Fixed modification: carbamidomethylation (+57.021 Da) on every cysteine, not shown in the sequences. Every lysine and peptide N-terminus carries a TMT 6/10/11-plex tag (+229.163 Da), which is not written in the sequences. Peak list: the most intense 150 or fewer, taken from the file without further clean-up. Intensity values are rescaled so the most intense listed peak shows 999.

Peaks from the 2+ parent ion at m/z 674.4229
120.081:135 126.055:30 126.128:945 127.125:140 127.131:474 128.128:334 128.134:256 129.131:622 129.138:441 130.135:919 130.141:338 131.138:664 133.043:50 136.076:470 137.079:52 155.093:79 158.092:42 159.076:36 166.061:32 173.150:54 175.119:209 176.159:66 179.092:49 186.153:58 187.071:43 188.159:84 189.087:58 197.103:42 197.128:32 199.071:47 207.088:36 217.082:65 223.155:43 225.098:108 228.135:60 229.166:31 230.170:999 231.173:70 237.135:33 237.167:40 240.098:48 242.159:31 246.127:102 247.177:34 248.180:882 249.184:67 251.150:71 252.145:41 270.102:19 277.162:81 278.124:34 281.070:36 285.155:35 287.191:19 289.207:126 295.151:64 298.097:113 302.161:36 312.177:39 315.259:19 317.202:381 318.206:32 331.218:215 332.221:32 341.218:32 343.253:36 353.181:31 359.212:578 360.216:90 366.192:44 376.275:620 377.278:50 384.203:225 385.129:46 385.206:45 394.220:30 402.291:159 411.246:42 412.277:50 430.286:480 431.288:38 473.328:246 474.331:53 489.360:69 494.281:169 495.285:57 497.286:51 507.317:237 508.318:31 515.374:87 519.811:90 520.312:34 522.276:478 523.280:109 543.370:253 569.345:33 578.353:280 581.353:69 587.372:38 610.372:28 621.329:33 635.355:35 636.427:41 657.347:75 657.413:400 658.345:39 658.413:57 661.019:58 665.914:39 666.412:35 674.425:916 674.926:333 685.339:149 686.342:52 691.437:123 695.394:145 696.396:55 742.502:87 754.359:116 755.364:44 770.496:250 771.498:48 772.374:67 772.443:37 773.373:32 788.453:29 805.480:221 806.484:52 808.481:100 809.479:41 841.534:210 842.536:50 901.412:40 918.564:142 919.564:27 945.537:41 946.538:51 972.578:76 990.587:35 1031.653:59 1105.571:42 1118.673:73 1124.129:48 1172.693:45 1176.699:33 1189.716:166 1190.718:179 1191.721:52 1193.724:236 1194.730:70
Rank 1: SLINLAMK 99%
Chemical formula: C55[13C]8H112N12[15N]2O15S | Intensity explained: 58% | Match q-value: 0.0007 | Source protein: Vacuolar protein sorting-associated protein 35 (VPS35, Q96QK1) | Protein positions: 353-360 | Protein's organism: Homo sapiens | Measured neutral mass: 1346.831 Da | Peptide ends: one end was not made by the enzyme
Peak assignments:
ion	m/z
reporter	126.128
reporter	127.125
reporter	127.131
reporter	128.128
reporter	128.134
reporter	129.131
reporter	129.138
reporter	130.135
reporter	130.141
reporter	131.138
cleaved tag	230.170
cleaved tag+i	231.173
a1	289.207
b1	317.202
b1+i	318.206
internal-LIN	341.218
y1	376.275
y1+i	377.278
a2	402.291
b2-H2O	412.277
b2	430.286
b2+i	431.288
y2	507.317
y2+i	508.318
a3	515.374
b3	543.370
y3	578.353
b4	657.413
b4+i	658.413
parent-NH3²⁺	665.914
parent-NH3²⁺+i	666.412
parent²⁺	674.425
parent²⁺+i	674.926
y4	691.437
a5	742.502
b5	770.496
b5+i	771.498
y5-NH3	788.453
y5	805.480
y5+i	806.484
b6	841.534
b6+i	842.536
y6	918.564
y6+i	919.564
b7	972.578
y7	1031.653

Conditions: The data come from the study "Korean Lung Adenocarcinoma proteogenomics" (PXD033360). Species of origin: Homo sapiens. Sample details: material: lung tissue; clinical group: never-smoker lung adenocarcinoma without EGFR or ALK alteration; extract: tryptic peptides, high-pH reversed-phase fraction, global proteome; fraction: 7. Cleavage enzyme: trypsin. The peptide ions were fragmented by HCD; the mass spectrometer was Q Exactive.